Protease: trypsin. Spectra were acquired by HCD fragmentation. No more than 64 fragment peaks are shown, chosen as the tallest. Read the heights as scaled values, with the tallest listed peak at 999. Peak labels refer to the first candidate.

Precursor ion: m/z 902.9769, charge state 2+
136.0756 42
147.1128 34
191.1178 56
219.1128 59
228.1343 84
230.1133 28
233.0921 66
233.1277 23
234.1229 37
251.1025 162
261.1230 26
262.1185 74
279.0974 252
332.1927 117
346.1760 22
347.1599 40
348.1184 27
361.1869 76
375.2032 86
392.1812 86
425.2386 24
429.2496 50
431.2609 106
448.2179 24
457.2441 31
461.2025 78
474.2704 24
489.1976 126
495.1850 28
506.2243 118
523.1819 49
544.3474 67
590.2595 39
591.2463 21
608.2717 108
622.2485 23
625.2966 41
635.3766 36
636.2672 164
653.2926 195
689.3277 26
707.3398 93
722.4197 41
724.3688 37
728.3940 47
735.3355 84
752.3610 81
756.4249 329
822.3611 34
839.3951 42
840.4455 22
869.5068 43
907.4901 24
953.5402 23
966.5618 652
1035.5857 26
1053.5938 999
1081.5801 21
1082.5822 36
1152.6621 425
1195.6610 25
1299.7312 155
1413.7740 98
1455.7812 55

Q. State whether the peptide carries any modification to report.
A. Yes. To report: deamidation on N1.

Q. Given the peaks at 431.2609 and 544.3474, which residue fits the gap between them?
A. The separation is 113.0865, consistent with leucine or isoleucine (L/I) at residue mass 113.0841.

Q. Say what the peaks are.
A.
ion	m/z
y1	147.1128
y3	332.1927
y4	431.2609
y5	544.3474
y7	756.4249
y8	869.5068
y9	966.5618
y10	1053.5938
y11	1152.6621
y12	1299.7312
y13	1413.7740
b2	279.0974
b3	392.1812
b4	506.2243
b5	653.2926
b6	752.3610
b7	839.3951
y10-H2O	1035.5857
b4-NH3	489.1976
b5-NH3	636.2672
b6-NH3	735.3355
b7-NH3	822.3611
a2	251.1025
a5	625.2966
a6	724.3688
LN internal	228.1343
NF-CO internal	234.1229
NF internal	262.1185
NFV internal	361.1869
LNF internal	375.2032
PDIV internal	425.2386
NFVS internal	448.2179
LNFV internal	474.2704
PLPDIV internal	635.3766
Y immonium	136.0756

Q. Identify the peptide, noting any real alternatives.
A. N[Deamidated]YLNFVSPLPDIVGQK
Match probability: 0.99

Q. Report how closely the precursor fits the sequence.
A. Taking 902.9776 as the calculated m/z, the error equals -0.8 ppm.

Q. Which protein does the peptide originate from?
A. Zinc finger protein 281 (ZNF281, Q9Y2X9), residues 478 to 493.